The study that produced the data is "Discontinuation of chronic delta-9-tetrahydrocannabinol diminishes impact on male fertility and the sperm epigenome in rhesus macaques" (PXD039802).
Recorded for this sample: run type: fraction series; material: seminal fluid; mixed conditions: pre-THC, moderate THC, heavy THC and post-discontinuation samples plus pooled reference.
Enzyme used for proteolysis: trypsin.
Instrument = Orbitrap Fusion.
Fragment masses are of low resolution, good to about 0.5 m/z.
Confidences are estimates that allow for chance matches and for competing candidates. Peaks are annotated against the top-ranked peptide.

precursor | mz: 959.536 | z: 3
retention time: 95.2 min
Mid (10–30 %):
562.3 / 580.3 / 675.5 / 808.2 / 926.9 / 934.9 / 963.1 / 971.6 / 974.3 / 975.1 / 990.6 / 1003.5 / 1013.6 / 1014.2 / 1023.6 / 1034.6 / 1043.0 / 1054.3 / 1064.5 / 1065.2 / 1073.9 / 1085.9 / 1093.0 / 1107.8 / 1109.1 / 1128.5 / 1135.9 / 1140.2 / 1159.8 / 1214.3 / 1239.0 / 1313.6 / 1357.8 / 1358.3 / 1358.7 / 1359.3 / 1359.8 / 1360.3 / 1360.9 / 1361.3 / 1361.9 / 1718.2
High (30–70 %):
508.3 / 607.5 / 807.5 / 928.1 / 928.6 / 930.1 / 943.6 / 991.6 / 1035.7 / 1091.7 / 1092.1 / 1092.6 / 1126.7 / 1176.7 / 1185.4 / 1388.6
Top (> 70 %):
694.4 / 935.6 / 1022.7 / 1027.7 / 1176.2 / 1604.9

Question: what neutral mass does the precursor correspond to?
2875.586 Da, the result of (m/z minus 1.00728) times 3.

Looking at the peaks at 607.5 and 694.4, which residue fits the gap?
The gap is 86.9, which matches serine (S), residue mass 87.0.

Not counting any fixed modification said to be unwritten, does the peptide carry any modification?
Yes, report a TMTpro tag on the N-terminus and a TMTpro tag on K25.

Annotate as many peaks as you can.
508.3 = y2; 607.5 = y3; 694.4 = y4; 807.5 = y5; 935.6 = y7; 1022.7 = y8; 1159.8 = y9; 943.6 = y17^2; 562.3 = b3; 675.5 = b4; 991.6 = b8; 1176.7 = b11; 1604.9 = b15; 928.1 = b17^2; 971.6 = b18^2; 1035.7 = b20^2; 1092.1 = b21^2; 1135.9 = b22^2; 1185.4 = b23^2; 1126.7 = b22-18^2; 1176.2 = b23-18^2; 1023.6 = y8+i

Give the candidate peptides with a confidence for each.
[TMTpro]-GLSLGGSDGGASILDLHSGALSVGK[TMTpro] - very high, 99%

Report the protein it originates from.
Fe2OG dioxygenase domain-containing protein (EGK_09130, G7NHI1), residues 126 to 150; number of other genes with the same peptide: 1.

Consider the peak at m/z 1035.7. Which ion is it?
m/z 1035.7: b20^2, the first 20 residues (GLSLGGSDGGASILDLHSGA), charge 2+.

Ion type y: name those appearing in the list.
y2, y3, y4, y5, y7, y8, y9 and y17.

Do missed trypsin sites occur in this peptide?
None were missed.